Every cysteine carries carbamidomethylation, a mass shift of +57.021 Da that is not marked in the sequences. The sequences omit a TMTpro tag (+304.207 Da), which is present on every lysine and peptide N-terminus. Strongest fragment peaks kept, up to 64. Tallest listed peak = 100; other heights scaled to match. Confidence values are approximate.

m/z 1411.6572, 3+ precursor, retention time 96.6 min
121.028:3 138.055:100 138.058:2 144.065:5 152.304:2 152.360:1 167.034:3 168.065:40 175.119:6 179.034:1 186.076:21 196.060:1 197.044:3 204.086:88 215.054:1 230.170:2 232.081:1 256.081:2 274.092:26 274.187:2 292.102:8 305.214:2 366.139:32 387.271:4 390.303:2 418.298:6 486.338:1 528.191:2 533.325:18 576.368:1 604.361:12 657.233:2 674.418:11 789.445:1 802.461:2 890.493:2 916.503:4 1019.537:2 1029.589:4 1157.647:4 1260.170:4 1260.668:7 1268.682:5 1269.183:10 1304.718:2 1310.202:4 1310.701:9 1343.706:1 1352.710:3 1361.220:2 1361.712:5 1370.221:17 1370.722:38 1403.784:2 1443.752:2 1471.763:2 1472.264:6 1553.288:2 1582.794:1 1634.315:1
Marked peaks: 138.055 [HexNAc fragment oxonium]; 144.065 [HexNAc fragment oxonium]; 168.065 [HexNAc-2H2O oxonium]; 175.119 [y_1]; 186.076 [HexNAc-H2O oxonium]; 204.086 [HexNAc oxonium]; 274.187 [y_2]; 305.214 [intact tag]; 366.139 [HexHexNAc oxonium]; 387.271 [y_3]; 390.303 [a_1]; 418.298 [b_1]; 486.338 [y_4]; 528.191 [Hex2HexNAc oxonium]; 533.325 [b_2]; 576.368 [a_3]; 604.361 [b_3]; 674.418 [y_6]; 789.445 [y_7]; 802.461 [b_5]; 890.493 [y_8]; 916.503 [b_6]; 1019.537 [y_9]; 1029.589 [b_7]; 1157.647 [b_8]; 1268.682 [Y0²⁺]; 1269.183 [Y0²⁺+i]; 1304.718 [b_9]; 1361.712 [y_12-H2O]; 1370.221 [Y1²⁺]; 1370.722 [Y1²⁺+i]; 1403.784 [b_10]; 1471.763 [Y2²⁺]; 1472.264 [Y2²⁺+i]
Best candidate: LDAPTNLQFVNETDSTVLVR plus an N-glycan near 1696 Da; its composition is open, taking the precursor as the M+1 isotope peak
Reliability: strong
Other candidates: none close
Observed mass: 4231.950 Da

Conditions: Species sampled: Homo sapiens. The proteins underwent trypsin digestion. The mass spectrometer used was Orbitrap Exploris 480, with HCD as the fragmentation method.